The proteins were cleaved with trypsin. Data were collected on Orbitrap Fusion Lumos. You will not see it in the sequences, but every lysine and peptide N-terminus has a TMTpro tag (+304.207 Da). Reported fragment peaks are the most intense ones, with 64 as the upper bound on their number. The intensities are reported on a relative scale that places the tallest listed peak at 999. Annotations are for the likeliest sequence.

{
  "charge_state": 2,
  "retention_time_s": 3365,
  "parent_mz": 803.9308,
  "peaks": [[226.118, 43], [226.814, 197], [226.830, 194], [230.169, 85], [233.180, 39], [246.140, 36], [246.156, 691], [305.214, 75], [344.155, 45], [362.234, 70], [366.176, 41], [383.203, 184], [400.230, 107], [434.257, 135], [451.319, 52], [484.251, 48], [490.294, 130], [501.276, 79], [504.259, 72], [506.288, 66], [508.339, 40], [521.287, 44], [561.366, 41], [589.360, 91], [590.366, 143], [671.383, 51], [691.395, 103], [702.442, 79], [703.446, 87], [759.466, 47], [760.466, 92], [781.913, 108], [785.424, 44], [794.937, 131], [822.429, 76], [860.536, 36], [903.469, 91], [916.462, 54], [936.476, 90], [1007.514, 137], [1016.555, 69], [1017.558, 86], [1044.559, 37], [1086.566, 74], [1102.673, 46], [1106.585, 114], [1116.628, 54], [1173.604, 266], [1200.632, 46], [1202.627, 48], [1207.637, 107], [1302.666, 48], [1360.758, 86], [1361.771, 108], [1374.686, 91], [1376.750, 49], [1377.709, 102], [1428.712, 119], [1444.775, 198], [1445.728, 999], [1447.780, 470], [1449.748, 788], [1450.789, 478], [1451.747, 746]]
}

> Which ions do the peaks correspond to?
400.230 is y(3) +PQR | 501.276 is y(4) +T | 671.383 is y(6) +AV | 785.424 is y(7) +N | 916.462 is y(8) +M | 1086.566 is y(10) +GL | 1173.604 is y(11) +S | 434.257 is b(1) +E | 521.287 is b(2) +S | 691.395 is b(4) +GL | 822.429 is b(5) +M | 936.476 is b(6) +N | 1007.514 is b(7) +A | 1106.585 is b(8) +V | 1207.637 is b(9) +T | 383.203 is y(3)-NH3 | 484.251 is y(4)-NH3 | 305.214 is intact tag

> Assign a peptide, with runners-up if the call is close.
{"ESGLMNAVTPQR": "99%"}

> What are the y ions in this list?
y3, y4, y6, y7, y8, y10 and y11.

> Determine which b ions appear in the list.
b1, b2, b4, b5, b6, b7, b8 and b9.